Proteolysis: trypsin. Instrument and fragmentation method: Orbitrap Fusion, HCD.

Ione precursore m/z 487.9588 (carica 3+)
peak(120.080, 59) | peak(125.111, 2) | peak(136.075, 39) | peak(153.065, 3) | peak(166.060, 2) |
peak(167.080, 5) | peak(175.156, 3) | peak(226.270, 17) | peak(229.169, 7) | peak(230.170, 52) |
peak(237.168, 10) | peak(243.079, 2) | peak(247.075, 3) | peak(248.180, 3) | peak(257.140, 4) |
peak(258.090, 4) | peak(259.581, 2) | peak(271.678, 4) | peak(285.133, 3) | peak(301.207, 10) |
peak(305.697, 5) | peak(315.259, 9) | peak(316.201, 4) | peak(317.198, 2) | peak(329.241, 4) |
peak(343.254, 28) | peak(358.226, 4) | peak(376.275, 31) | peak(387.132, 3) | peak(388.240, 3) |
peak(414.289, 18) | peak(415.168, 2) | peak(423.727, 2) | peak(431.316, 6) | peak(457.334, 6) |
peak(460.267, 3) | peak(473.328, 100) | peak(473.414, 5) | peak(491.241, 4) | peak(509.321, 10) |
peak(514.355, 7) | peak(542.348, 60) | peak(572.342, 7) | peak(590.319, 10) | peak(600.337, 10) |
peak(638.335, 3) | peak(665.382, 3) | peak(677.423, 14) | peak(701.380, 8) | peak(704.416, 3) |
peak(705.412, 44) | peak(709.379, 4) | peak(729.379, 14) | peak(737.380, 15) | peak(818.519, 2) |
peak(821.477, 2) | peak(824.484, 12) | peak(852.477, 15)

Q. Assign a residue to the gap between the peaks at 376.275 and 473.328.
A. The gap equals 97.053 and corresponds to proline (P), which has a residue mass of 97.053.

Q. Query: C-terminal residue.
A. Lysine (K).

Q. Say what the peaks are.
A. 376.275 is y1, 473.328 is y2, 237.168 is y2++, 305.697 is y3++, 301.207 is b1, 414.289 is b2, 542.348 is b3, 705.412 is b4, 852.477 is b5, 514.355 is a3, 824.484 is a5, 257.140 is internal FH-CO, 285.133 is internal FH, 120.080 is immonium F, 136.075 is immonium Y, 230.170 is whole tag

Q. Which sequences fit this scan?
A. (tmt)-ALQYFHPK(tmt)
Confidence: almost certain